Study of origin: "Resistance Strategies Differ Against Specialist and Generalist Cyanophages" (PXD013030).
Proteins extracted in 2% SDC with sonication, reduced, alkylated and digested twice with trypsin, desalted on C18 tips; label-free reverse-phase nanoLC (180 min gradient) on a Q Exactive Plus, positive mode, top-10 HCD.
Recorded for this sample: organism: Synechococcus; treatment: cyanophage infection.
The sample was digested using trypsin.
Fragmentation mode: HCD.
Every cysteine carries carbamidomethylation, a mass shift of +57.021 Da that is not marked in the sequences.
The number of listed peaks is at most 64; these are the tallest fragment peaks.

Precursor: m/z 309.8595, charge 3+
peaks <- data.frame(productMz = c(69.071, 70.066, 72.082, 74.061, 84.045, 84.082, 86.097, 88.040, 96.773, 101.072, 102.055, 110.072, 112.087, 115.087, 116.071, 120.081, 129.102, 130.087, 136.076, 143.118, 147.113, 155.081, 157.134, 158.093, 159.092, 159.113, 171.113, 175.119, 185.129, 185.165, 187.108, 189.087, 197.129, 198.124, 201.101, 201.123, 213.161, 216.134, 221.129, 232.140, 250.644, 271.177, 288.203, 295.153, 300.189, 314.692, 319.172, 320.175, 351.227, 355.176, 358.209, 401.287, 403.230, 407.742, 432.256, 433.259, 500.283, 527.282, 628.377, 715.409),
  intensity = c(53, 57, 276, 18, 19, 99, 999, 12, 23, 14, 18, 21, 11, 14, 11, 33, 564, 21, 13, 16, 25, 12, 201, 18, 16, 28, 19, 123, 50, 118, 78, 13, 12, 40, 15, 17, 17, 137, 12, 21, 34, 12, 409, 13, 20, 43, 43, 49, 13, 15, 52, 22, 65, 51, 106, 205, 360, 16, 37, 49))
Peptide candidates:
1) IVSKPDLR: 99%
Bond coverage: 7 of 7
Specificity: one end was not made by the enzyme
Residues the ladder does not order: none
Identified fragments:
imm P: 70.066
imm V: 72.082
imm K-NH3: 84.082
imm L/I: 86.097
imm D: 88.040
imm R-NH3: 112.087
y1-NH3: 158.093
VS-CO internal: 159.113
y1: 175.119
a2: 185.165
VS internal: 187.108
SK-H2O internal: 198.124
b2: 213.161
SK internal: 216.134
y4^2: 250.644
y2-NH3: 271.177
y2: 288.203
b3: 300.189
y5^2: 314.692
y6^2: 358.209
y3: 403.230
y7^2: 407.742
y4: 500.283
y5: 628.377
y6: 715.409